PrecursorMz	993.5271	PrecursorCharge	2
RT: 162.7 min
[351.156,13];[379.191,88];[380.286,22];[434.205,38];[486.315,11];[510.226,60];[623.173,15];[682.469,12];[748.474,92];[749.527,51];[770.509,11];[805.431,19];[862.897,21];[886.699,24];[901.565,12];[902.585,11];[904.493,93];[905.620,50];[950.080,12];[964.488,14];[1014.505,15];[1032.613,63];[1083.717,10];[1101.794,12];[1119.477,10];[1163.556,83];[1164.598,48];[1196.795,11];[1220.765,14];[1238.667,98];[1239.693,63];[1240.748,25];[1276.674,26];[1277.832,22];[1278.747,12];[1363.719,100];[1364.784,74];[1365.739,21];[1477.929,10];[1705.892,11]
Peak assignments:
* 904.493 = y8
* 1163.556 = y10
* 1276.674 = y11
* 1363.719 = y12
* 379.191 = b4
* 510.226 = b5
* 1238.667 = b11
* 1014.505 = y9-H2O
* 805.431 = b8-H2O
* 1705.892 = b16-H2O
Peptide matches:
1. [Gln->pyro-Glu]-QPLGMISLMKRPPGFSPF, 0.90
Modifications: cyclisation to pyroglutamate on the N-terminus | Molecular formula: C93H144N22O22S2 | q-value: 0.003 | Organism: Homo sapiens | Measured neutral mass: 1985.040 Da | Residues the ladder does not order: Q1-G4, M9-K10, P12-F18

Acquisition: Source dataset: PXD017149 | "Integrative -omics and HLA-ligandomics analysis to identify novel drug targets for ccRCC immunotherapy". Origin (species): Homo sapiens. HLA ligandomics of clear cell renal cell carcinoma tumors, paired non-tumor kidney tissue and benign tissues was used to find tumor-exclusive HLA-presented peptides. These were intersected with ccRCC-enriched pathway genes from transcriptomics to propose immunotherapy targets. Experimental condition: material: tumor tissue; clinical group: clear cell renal cell carcinoma; extract: HLA class II peptides (Tü39 and L243 immunoprecipitation). Undigested sample; no protease applied. The peptide ions were fragmented by CID; the mass spectrometer was LTQ Orbitrap.